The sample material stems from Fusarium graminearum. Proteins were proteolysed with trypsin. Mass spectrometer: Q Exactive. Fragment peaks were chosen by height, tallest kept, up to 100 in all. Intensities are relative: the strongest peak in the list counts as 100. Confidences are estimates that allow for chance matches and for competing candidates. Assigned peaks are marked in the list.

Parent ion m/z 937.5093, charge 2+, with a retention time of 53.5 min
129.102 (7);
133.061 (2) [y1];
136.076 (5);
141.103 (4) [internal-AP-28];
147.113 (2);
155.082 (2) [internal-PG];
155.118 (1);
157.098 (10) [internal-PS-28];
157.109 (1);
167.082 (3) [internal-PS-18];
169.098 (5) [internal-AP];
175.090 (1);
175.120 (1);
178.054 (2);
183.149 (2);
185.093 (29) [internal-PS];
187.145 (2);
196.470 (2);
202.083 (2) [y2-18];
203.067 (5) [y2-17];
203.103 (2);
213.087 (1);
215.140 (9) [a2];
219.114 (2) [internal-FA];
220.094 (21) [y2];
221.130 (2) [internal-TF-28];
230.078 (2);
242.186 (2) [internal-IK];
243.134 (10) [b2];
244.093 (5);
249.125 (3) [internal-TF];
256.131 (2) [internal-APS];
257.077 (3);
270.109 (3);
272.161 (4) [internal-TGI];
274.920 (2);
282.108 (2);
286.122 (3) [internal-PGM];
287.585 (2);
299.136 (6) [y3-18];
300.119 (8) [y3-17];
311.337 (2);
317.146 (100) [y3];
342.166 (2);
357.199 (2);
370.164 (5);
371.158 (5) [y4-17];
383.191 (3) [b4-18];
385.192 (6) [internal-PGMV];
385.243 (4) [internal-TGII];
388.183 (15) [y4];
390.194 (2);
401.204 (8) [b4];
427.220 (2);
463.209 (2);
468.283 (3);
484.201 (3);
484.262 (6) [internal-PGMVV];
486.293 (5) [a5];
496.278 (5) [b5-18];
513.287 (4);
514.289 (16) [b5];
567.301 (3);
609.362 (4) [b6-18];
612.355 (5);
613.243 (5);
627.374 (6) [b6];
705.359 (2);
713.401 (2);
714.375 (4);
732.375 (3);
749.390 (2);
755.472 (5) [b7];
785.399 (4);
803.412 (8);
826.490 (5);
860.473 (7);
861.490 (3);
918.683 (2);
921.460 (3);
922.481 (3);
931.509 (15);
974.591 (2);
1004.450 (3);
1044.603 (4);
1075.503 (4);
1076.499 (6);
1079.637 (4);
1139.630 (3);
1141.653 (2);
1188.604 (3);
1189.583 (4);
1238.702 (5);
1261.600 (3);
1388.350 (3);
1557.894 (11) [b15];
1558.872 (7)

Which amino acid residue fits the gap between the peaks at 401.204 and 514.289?
The step is 113.085; leucine or isoleucine (L/I) has residue mass 113.084 and matches it.

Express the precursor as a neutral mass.
1873.004 Da. Working: subtract the proton mass 1.00728 from the m/z, then multiply by 2.

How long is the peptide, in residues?
The peptide is 18 residues long.

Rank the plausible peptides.
IETGIIKPGMVVTFAPSN
Conf.: 0.99

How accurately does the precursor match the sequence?
Expected m/z 937.5082; deviation +1.1 ppm.

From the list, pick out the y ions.
y1, y2, y3 and y4.

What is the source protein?
Elongation factor 1-alpha (TEF1, A0A2H3GTB6, Gibberella zeae), residues 266 to 283; number of other genes with the same peptide: 1.